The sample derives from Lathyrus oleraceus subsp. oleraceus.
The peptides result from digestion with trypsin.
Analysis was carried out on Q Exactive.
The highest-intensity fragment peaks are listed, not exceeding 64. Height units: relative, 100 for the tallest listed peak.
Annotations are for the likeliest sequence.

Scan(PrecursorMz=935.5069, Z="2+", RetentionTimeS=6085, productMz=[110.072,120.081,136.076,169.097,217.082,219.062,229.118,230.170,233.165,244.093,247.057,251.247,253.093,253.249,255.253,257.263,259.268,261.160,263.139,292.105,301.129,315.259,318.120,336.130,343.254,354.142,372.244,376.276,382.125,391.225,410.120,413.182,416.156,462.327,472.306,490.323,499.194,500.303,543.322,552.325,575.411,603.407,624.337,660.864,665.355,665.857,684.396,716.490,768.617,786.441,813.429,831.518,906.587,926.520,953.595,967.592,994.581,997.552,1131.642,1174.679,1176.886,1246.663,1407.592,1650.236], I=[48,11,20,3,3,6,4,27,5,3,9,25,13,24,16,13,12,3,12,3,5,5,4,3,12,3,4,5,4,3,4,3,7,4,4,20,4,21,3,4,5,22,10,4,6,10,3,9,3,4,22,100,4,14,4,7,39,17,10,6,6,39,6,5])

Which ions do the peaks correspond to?
- y2 +PF, 263.14
- y5 +TFI, 624.34
- b1 +[TMT6plex]-L, 343.25
- b2 +F, 490.32
- b3 +I, 603.41
- b4 +L, 716.49
- b5 +D, 831.52
- b6 +Y, 994.58
- b7 +H, 1131.64
- b8 +D, 1246.66
- b9-H2O++, 665.36
- a1, 315.26
- a2, 462.33
- a3, 575.41
- int(DT), 217.08
- int(LD), 229.12
- int(FI-CO), 233.17
- int(HD), 253.09
- int(FI), 261.16
- int(YH), 301.13
- int(HDT-H2O), 336.13
- int(HDT), 354.14
- int(DYH), 416.16
- imm H, 110.07
- imm F, 120.08
- imm Y, 136.08
- intact tag, 230.17

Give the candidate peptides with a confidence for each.
* [TMT6plex]-LFILDYHDTFIPF - near certain

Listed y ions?
y2 and y5.

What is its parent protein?
Seed linoleate 9S-lipoxygenase-2 (LOX1.2, P14856, Pisum sativum), residues 430 to 442 (not unique: other genes encoding it, 2).

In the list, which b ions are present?
b1, b2, b3, b4, b5, b6, b7 and b8.

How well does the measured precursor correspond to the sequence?
m/z calculated: 935.5031. Resulting error: +4.1 ppm.